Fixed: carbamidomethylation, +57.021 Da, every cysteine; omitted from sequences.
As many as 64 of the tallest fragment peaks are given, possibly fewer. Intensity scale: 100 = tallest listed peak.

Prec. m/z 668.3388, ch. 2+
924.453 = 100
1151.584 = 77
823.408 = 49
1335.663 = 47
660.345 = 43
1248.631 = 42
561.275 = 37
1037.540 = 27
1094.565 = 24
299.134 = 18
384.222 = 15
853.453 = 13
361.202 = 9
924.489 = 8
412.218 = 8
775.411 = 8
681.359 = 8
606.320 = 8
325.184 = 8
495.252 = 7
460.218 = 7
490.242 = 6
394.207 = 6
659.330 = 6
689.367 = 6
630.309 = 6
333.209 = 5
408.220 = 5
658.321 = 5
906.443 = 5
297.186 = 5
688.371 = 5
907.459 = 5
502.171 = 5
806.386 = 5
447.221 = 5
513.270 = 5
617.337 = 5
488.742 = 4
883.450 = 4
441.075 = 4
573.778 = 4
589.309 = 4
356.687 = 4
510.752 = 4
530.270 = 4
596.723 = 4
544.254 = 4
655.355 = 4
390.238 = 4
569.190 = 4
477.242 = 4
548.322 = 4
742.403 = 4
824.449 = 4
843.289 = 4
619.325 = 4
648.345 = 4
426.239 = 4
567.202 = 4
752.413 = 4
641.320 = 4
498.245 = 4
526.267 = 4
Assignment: SPGGLTYVAEWR
Estimated confidence: 0.99
Competing matches: -
Modifications: none
Calculated mass: 1334.6619 Da
Mass error: +0.9 ppm
Bond coverage: 10 of 11
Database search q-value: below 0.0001
Neutral mass: 1334.663 Da
Annotated peaks:
924.453 = 100 [y7]
1151.584 = 77 [y10]
823.408 = 49 [y6]
1335.663 = 47 [precursor]
660.345 = 43 [y5]
1248.631 = 42 [y11]
561.275 = 37 [y4]
1037.540 = 27 [y8]
1094.565 = 24 [y9]
299.134 = 18 [b4]
384.222 = 15 [a5]
853.453 = 13 [unknown]
361.202 = 9 [y2]
924.489 = 8 [unknown]
412.218 = 8 [b5]
775.411 = 8 [b8]
681.359 = 8 [unknown]
606.320 = 8 [unknown]
325.184 = 8 [internal-PGGL]
495.252 = 7 [b6-H2O]
460.218 = 7 [unknown]
490.242 = 6 [y3]
394.207 = 6 [b5-H2O]
659.330 = 6 [precursor-H2O^2+]
689.367 = 6 [unknown]
630.309 = 6 [unknown]
333.209 = 5 [unknown]
408.220 = 5 [unknown]
658.321 = 5 [b7-H2O]
906.443 = 5 [y7-H2O]
297.186 = 5 [unknown]
688.371 = 5 [unknown]
907.459 = 5 [unknown]
502.171 = 5 [unknown]
806.386 = 5 [y6-NH3]
447.221 = 5 [unknown]
513.270 = 5 [b6]
617.337 = 5 [unknown]
488.742 = 4 [unknown]
883.450 = 4 [unknown]
441.075 = 4 [unknown]
573.778 = 4 [unknown]
589.309 = 4 [unknown]
356.687 = 4 [unknown]
510.752 = 4 [y8-NH3^2+]
530.270 = 4 [unknown]
596.723 = 4 [unknown]
544.254 = 4 [y4-NH3]
655.355 = 4 [unknown]
390.238 = 4 [unknown]
569.190 = 4 [unknown]
477.242 = 4 [unknown]
548.322 = 4 [unknown]
742.403 = 4 [unknown]
824.449 = 4 [unknown]
843.289 = 4 [unknown]
619.325 = 4 [unknown]
648.345 = 4 [unknown]
426.239 = 4 [unknown]
567.202 = 4 [unknown]
752.413 = 4 [unknown]
641.320 = 4 [unknown]
498.245 = 4 [unknown]
526.267 = 4 [unknown]

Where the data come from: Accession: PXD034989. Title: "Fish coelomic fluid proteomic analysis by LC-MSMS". Protein cleavage by trypsin. Note that the instrument was timsTOF Pro.